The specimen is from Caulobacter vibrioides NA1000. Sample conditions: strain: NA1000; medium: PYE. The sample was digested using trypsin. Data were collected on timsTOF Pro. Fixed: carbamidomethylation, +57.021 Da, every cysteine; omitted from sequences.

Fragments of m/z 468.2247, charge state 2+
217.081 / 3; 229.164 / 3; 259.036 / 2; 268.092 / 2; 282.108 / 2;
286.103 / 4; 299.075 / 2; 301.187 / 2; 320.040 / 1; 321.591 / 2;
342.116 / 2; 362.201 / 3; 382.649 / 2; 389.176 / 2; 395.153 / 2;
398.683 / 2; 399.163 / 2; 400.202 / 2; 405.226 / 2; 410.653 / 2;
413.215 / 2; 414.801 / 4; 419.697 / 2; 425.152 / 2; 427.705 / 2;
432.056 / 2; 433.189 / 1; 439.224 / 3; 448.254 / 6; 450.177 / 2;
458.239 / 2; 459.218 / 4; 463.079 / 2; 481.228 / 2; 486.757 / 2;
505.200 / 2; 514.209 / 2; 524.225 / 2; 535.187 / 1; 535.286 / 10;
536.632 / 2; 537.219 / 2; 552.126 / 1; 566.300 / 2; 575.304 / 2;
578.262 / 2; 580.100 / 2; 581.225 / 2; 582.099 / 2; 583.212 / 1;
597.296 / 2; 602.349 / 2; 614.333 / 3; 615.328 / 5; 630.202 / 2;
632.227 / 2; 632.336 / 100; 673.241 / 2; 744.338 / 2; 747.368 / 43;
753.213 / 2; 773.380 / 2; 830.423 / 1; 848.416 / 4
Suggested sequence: STDPSFGPK 99%
Chemical formula: C41H62N10O15; Monoisotopic mass: 934.4396 Da; Precursor mass error: -5.1 ppm; Matched intensity: 63%; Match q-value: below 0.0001; Organism: Caulobacter vibrioides; Stretches of unproven order: G7-K9
Fragment ions:
y3	301.19
y4	448.25
y5	535.29
y6	632.34
y7	747.37
y8	848.42
y6-H2O	614.33
b3-H2O	286.10
precursor-H2O^2	459.22
internal TD	217.08